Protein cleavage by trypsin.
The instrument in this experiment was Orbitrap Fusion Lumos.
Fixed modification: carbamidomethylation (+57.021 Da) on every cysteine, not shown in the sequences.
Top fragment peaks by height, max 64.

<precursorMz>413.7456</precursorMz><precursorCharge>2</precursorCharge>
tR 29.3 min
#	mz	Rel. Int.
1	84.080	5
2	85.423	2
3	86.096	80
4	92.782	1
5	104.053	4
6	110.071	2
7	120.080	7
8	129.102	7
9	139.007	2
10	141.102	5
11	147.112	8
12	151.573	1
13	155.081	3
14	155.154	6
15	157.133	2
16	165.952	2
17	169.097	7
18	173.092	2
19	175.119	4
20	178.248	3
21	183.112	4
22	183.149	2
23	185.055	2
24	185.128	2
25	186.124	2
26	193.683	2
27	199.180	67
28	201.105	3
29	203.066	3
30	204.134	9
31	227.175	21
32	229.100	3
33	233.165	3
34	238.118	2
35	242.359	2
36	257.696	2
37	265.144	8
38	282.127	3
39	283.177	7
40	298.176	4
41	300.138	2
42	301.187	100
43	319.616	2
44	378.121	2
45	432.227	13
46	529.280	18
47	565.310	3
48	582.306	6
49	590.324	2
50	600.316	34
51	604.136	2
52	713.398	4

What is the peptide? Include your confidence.
  IIAPMPGK (confident, 99%)

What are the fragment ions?
immonium K-NH3 = 84.08 | immonium L/I = 86.10 | immonium M = 104.05 | y1-H2O = 129.10 | int. AP-CO = 141.10 | y1 = 147.11 | int. PG = 155.08 | int. IA-CO = 157.13 | int. AP = 169.10 | int. IA = 185.13 | y2-H2O = 186.12 | a2 = 199.18 | int. PM-CO = 201.11 | y2 = 204.13 | b2 = 227.18 | int. PM = 229.10 | y5 2+ = 265.14 | y3-H2O = 283.18 | int. APM = 300.14 | y3 = 301.19 | y4 = 432.23 | y5 = 529.28 | y6 = 600.32 | y7 = 713.40

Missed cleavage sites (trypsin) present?
No missed cleavages.

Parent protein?
FtsK/SpoIIIE family cell division protein (PIOMA14_II_0668, A0A0T7APX3), residues 429 to 436 (not unique: other genes encoding it, 13).